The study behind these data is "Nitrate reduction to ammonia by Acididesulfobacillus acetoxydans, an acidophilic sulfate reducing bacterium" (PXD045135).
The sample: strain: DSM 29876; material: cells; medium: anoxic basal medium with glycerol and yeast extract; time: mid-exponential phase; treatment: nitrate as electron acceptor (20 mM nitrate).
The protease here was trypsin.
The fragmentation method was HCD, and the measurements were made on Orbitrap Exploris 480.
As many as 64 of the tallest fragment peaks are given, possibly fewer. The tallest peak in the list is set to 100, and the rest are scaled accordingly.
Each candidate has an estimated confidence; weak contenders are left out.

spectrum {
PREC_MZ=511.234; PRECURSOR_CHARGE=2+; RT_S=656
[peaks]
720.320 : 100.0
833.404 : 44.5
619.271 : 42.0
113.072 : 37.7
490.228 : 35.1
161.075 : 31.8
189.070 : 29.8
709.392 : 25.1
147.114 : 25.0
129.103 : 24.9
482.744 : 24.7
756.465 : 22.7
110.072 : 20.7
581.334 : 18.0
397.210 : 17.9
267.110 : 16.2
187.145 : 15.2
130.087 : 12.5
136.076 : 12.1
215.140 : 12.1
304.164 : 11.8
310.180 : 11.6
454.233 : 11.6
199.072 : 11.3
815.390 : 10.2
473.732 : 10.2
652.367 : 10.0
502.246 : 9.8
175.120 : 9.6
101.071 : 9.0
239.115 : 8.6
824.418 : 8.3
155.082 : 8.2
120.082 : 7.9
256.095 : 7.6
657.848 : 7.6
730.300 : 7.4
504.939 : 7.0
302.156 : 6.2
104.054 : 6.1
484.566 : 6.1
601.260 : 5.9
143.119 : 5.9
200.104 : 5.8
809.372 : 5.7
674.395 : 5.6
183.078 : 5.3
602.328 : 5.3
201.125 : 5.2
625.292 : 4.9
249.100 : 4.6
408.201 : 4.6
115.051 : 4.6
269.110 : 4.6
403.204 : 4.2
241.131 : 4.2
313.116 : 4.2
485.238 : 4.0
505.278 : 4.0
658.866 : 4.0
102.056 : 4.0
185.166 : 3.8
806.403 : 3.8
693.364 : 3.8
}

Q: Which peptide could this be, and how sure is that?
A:
- GMLTEGEER (90%)

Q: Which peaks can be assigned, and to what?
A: imm E (102.056), imm M (104.054), a2 (161.075), y1 (175.120), b2 (189.070), b3 (302.156), y2 (304.164), b4 (403.204), y7-H2O++ (408.201), y4 (490.228), y5-H2O (601.260), y5 (619.271), y6 (720.320), y7-H2O (815.390), y7 (833.404)